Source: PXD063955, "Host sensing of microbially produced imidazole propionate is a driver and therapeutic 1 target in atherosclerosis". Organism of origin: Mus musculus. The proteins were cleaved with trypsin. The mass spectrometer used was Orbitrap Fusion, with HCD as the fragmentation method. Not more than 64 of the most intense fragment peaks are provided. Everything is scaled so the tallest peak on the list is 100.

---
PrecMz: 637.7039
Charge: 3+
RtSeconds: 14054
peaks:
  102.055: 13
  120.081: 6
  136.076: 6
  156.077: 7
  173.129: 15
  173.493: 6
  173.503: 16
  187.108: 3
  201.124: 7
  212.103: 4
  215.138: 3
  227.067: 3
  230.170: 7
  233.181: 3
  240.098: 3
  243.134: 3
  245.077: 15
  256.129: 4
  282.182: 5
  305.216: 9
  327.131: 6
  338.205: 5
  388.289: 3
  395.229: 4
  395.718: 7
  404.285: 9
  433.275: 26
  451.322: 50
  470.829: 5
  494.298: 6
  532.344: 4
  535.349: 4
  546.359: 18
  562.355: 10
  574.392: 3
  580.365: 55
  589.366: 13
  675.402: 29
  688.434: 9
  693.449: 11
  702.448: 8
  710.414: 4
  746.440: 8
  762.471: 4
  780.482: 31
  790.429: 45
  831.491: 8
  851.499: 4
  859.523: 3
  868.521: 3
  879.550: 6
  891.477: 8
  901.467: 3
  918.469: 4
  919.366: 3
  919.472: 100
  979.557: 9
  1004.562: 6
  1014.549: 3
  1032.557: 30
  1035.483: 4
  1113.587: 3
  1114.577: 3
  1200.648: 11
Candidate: (tmtpro)-QLEDELVSLQ(deam)K(tmtpro)
Reliability: very strong, 99%
Other possibilities: n/a
Monoisotopic mass: 1910.0858 Da
Precursor error: +2.2 ppm
Share of listed intensity explained: 71%
Bonds covered: 10 of 10
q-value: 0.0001
Taxon: Mus musculus
Measured neutral mass: 1910.090 Da
Order not shown by the fragments: none
Fragment matches: y1 451.322; y2 580.365; y3 693.449; y4 780.482; y5 879.550; b1 433.275; b2 546.359; b3 675.402; b4 790.429; b5 919.472; b6 1032.557; y2-H2O 562.355; y4-H2O 762.471; b5-H2O 901.467; b6-H2O 1014.549; b8-H2O 1200.648; a5 891.477; a6 1004.562; int SL-CO 173.129; int VS 187.108; int SL 201.124; int LE-CO 215.138; int ED-H2O 227.067; int LE 243.134; int ED 245.077; E immonium 102.055; cleaved tag 305.216